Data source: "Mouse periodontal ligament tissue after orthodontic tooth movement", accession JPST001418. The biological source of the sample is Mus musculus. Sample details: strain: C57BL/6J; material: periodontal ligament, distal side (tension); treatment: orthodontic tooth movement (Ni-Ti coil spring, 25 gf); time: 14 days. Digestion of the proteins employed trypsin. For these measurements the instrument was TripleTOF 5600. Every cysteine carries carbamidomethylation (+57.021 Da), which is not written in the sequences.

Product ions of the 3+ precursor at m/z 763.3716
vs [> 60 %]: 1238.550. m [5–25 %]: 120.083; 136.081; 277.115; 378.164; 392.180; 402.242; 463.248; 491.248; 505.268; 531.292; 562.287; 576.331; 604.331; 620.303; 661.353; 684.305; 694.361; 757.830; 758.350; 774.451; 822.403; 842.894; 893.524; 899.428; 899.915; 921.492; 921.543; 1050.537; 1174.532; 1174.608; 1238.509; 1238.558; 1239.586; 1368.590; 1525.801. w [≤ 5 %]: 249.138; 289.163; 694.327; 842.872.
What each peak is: 289.163 (y_2) | 402.242 (y_3) | 531.292 (y_4) | 694.361 (y_5) | 822.403 (y_6) | 1238.550 (y_10) | 684.305 (y_11 2+) | 757.830 (y_12 2+) | 842.894 (y_14 2+) | 899.428 (y_15 2+) | 378.164 (b_3) | 491.248 (b_4) | 604.331 (b_5) | 661.353 (b_6) | 774.451 (b_7) | 921.492 (b_8) | 1050.537 (b_9) | 277.115 (internal-FE) | 392.180 (internal-DYL) | 505.268 (internal-DYLL) | 120.083 (Imm-F)
Best hit: VDYLLGLFEPGDM(ox)QYELNR, 98%
Chemical formula: C103H154N24O33S; Matched intensity: 70%; Bonds covered: 12 of 18